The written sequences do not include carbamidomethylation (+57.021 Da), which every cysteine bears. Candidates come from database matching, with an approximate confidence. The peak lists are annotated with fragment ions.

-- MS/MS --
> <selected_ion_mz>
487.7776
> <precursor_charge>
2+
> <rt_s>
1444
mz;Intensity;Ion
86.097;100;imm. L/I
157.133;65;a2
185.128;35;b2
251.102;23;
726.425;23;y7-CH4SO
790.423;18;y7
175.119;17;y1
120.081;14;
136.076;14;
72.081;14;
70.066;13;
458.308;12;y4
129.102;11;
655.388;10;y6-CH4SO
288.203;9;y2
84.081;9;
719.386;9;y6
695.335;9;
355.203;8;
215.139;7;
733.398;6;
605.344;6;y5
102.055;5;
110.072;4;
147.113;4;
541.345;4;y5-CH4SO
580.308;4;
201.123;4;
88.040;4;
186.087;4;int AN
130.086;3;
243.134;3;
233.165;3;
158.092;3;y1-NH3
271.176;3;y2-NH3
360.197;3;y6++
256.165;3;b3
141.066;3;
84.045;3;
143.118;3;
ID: ALANM[Oxidation]GLLR
Confidence: secure
Monoisotopic mass: 973.5379 Da
Precursor error: +2.8 ppm
Matched intensity: 65%
Backbone bonds with an ion: 6 of 8
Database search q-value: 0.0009
Protein: Uronate isomerase (uxaC, L7VQK5)
Position in protein: 395-403
Stretches of unproven order: A1-L2, G6-L7

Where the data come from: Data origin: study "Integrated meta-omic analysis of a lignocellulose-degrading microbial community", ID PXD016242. Sample conditions: organism: SEM1b microbial consortium (Ruminiclostridium thermocellum, Coprothermobacter proteolyticus, Methanothermobacter thermautotrophicus and others); material: cells from culture; medium: spruce cellulose medium; time: 23 h. Enzyme used for proteolysis: trypsin. Instrument and fragmentation method: Q Exactive, HCD.